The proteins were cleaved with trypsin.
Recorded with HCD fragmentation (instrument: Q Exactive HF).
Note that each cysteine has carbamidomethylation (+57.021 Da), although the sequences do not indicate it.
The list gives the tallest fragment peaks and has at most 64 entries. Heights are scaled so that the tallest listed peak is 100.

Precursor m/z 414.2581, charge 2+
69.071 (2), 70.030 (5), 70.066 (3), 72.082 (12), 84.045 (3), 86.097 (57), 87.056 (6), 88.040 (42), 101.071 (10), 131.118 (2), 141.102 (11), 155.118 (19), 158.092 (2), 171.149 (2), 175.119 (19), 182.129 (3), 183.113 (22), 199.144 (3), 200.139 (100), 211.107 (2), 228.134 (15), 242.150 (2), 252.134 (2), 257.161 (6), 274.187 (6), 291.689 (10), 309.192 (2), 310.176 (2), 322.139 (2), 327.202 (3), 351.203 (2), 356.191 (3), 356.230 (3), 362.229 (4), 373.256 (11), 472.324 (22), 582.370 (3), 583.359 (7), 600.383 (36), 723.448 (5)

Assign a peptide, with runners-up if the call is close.
NIQVVVR
Certainty: firm

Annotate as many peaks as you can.
72.082 → imm V
84.045 → imm Q-NH3
86.097 → imm L/I
87.056 → a1
101.071 → imm Q
158.092 → y1-NH3
171.149 → internal-VV-CO
175.119 → y1
199.144 → internal-VV
200.139 → a2
211.107 → b2-NH3
228.134 → b2
242.150 → internal-IQ
257.161 → y2-NH3
274.187 → y2
327.202 → internal-QVV
356.191 → b3
356.230 → y3-NH3
373.256 → y3
472.324 → y4
583.359 → y5-NH3
600.383 → y5

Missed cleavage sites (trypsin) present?
It has none.

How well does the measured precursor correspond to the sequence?
Error in ppm: -1.0 (calculated m/z 414.2585).

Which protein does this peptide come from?
Kinesin-like protein KIF11 (KIF11, P52732), residues 18 to 24.